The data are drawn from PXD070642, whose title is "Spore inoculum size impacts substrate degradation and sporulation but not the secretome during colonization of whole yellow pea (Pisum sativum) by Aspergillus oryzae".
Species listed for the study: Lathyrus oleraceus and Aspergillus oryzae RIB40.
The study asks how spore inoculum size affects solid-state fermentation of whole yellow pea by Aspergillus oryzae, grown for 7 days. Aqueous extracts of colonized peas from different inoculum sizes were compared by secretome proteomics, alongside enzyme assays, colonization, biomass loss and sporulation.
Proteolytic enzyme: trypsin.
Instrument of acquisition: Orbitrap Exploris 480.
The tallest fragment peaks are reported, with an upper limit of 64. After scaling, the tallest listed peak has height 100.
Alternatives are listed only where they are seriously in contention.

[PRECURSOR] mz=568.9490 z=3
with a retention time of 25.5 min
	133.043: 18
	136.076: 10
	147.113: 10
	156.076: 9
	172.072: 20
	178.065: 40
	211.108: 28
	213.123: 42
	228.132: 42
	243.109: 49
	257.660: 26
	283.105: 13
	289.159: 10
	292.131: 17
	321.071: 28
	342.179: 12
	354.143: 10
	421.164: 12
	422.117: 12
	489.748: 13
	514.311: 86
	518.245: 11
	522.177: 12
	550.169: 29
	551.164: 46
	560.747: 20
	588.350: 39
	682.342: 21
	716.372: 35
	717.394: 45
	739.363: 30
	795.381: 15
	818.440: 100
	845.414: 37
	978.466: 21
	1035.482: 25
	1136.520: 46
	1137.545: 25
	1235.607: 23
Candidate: VQNGAVTW(+3.99)ESDPNRK
Probability correct: 90%
Modified residues: oxidation to kynurenine on W8 | Calculated monoisotopic mass: 1703.8227 Da | Precursor mass error: +1.4 ppm | Matched intensity: 40% | Backbone bonds with an ion: 8 of 14 | Source protein: Glucoamylase (glaA, P36914) | Position in protein: 579-593 | Taxon: Aspergillus oryzae | Neutral mass: 1703.825 Da
Assignments:
| m/z | ion |
|---|---|
| 147.113 | y1 |
| 211.108 | b2-NH3 |
| 228.132 | b2 |
| 243.109 | int(NGA) |
| 257.660 | y4++ |
| 342.179 | b3 |
| 514.311 | y4 |
| 518.245 | y8++ |
| 682.342 | y12++ |
| 716.372 | y6 |
| 739.363 | y13++ |
| 845.414 | y7 |
| 1035.482 | y8 |
| 1235.607 | y10 |